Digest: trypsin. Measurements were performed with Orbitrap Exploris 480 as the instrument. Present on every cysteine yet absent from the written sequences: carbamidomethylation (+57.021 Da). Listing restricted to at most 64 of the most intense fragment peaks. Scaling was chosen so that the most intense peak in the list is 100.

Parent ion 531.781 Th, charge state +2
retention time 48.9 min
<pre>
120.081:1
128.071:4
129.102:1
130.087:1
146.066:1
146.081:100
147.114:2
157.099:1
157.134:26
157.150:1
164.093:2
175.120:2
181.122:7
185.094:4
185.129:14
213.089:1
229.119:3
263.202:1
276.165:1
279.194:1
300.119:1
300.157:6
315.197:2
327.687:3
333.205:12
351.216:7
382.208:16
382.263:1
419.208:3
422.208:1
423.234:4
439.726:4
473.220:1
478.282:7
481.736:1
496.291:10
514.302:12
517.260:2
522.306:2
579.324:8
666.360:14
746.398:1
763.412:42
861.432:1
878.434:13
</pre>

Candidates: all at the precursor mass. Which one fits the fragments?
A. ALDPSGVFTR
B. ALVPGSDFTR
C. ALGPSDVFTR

ALDPSGVFTR, listed as A. Looking at matched b and y ions, we get 12 for A, 6 for B and 7 for C.

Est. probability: 99%
Peak assignments:
175.120,y(1)
276.165,y(2)
423.234,y(3)
522.306,y(4)
579.324,y(5)
666.360,y(6)
763.412,y(7)
382.208,y(7)^2
878.434,y(8)
439.726,y(8)^2
185.129,b(2)
300.157,b(3)
157.134,a(2)
129.102,internal GV-CO
157.099,internal GV
185.094,internal PS
213.089,internal DP
229.119,internal LD
300.119,internal DPS
120.081,imm F